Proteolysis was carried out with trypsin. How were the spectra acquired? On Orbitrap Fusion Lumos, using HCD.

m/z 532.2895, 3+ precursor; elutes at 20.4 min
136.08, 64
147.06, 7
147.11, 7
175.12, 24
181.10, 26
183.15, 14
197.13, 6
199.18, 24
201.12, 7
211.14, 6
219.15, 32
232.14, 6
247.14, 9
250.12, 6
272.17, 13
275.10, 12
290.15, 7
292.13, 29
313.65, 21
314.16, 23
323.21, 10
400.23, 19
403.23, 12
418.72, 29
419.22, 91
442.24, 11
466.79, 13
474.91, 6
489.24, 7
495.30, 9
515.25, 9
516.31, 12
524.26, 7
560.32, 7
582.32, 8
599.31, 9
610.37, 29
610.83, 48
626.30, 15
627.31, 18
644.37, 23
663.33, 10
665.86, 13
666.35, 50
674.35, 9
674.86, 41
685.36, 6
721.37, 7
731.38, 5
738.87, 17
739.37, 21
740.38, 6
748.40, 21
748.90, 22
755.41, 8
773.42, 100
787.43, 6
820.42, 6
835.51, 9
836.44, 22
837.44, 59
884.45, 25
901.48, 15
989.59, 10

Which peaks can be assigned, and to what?
y1 +R: 175.12
y2 +G: 232.14
y4 +PA: 400.23
y6 +PL: 610.37
y8 +PK: 835.51
y9^2 +P: 466.79
y10 +G: 989.59
y10^2: 495.30
y11^2 +C(pam): 582.32
y12^2 +G: 610.83
y13^2 +Q: 674.86
y14^2 +F: 748.40
b2 +VF: 247.14
y13-NH3^2: 666.35
a2: 219.15
int(PPK): 323.21
y14^2 13C: 748.90

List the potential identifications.
VFQGC(pam)GPPKPLPAGR, 0.90

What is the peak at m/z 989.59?
m/z 989.59, ion y10, the last 10 residues (GPPKPLPAGR), charge 1+.

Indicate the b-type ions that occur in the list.
b2.